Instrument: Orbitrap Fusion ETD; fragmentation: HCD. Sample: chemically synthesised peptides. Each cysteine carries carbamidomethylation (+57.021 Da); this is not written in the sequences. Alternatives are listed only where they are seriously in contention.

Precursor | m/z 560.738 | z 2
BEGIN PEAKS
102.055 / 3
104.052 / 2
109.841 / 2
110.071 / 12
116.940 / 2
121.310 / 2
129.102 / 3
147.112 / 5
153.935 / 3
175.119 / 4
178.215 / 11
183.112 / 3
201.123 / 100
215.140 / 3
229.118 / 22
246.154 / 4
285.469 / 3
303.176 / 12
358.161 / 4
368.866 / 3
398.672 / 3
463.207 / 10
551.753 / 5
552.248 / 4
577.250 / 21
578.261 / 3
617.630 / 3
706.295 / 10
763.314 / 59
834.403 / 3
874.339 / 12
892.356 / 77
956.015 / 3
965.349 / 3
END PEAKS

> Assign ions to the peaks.
y1 +R = 175.119, y2 +A = 246.154, y3 +G = 303.176, y4 +C = 463.207, y5 +N = 577.250, y6 +E = 706.295, y7 +G = 763.314, y8 +E = 892.356, b2 +DI = 229.118, b3 +E = 358.161, y8-H2O = 874.339, a2 = 201.123, Imm-E = 102.055, y5 iso1 = 578.261

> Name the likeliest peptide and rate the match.
DIEGENCGAR
Match probability: 0.99

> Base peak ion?
The signal at m/z 201.123 is annotated a2: the first 2 residues (DI), charge 1+, minus CO.

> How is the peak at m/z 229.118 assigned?
Assignment for m/z 229.118: b2, i.e. the first 2 residues (DI), charge 1+.

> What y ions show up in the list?
y1, y2, y3, y4, y5, y6, y7 and y8.